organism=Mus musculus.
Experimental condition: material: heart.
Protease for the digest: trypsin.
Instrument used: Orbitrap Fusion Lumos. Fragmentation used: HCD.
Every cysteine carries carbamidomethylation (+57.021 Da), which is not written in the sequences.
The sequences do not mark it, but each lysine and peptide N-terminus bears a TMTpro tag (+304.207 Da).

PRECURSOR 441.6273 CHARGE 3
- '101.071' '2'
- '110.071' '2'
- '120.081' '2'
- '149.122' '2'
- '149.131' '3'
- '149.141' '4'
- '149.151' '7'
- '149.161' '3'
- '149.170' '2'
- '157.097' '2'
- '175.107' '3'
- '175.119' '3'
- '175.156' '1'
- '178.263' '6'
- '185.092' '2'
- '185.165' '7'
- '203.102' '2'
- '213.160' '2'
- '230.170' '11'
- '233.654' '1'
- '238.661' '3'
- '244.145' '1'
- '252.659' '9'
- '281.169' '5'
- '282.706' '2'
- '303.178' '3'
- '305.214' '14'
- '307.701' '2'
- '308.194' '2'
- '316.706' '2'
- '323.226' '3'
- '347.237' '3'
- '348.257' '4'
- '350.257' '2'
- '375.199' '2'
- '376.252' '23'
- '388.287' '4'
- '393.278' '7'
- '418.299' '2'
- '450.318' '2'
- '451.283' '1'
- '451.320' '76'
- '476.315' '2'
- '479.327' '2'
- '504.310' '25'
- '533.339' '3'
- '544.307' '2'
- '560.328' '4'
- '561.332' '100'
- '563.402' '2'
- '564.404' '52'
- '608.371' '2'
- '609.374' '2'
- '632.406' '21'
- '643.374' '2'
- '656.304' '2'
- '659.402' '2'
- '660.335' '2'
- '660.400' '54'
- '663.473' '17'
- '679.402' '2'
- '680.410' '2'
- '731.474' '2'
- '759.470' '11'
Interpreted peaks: 101.071 -> Q immonium; 157.097 -> internal GV; 185.165 -> internal VL-CO; 213.160 -> internal VL; 282.706 -> y2^2+; 305.214 -> intact tag; 348.257 -> a1; 376.252 -> b1; 451.320 -> y1; 476.315 -> a2; 504.310 -> b2; 533.339 -> a3; 544.307 -> b3-NH3; 561.332 -> b3; 564.404 -> y2; 632.406 -> a4; 643.374 -> b4-NH3; 660.400 -> b4; 663.473 -> y3; 731.474 -> a5; 759.470 -> b5
Putative peptide: AQGVVLK
Confidence: near certain
Modified residues: only the fixed ones
Monoisotopic mass: 1321.8579 Da
Explained intensity: 77%
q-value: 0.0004
Observed mass: 1321.860 Da